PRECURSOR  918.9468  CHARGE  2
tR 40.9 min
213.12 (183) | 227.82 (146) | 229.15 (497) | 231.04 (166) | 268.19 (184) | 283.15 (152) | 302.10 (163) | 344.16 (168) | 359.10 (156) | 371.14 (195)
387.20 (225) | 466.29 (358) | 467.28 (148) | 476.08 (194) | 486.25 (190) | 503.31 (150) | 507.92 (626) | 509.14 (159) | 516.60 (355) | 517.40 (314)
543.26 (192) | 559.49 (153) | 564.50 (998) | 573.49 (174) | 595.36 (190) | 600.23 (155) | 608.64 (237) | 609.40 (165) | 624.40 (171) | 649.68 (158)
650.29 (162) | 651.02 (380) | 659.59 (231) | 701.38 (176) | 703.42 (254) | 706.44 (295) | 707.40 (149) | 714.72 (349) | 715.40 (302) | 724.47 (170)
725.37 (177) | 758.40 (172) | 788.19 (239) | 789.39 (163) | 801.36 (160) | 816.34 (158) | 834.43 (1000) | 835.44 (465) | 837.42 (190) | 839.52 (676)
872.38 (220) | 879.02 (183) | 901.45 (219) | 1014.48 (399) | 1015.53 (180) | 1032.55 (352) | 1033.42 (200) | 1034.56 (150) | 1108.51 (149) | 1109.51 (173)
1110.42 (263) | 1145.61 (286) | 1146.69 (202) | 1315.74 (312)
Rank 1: MPSAVGYQPTLATEMGAL (90%)
Modified residues: none | Chemical formula: C80H129N19O26S2 | Calculated monoisotopic mass: 1835.8798 Da | Residues the ladder does not order: M1-P2, S3-A4, P9-T10, A12-L18
Assignments:
* 834.43 = b8
* 229.15 = b2
* 835.44 = b8 isotope
* 1014.48 = b10-H2O
* 1032.55 = b10
* 706.44 = b7
* 1145.61 = b11
* 387.20 = b4
* 1146.69 = b11 isotope
* 1033.42 = b10 isotope
* 543.26 = b6
* 486.25 = b5
* 816.34 = b8-H2O
* 707.40 = b7 isotope

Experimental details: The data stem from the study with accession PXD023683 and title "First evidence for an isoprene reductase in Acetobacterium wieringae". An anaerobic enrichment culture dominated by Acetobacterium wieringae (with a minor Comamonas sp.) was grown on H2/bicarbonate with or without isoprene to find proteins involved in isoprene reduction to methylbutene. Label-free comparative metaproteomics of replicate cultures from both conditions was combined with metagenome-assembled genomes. Experimental condition: organism: enrichment culture (Acetobacterium wieringae and Comamonas sp.); material: cells; medium: H2/bicarbonate minimal medium; treatment: no isoprene; time: 10 days. Enzymatic digestion was performed using trypsin. Precursors were fragmented using HCD; instrument: Orbitrap Fusion Lumos. Fragment m/z values are accurate only to about 0.5.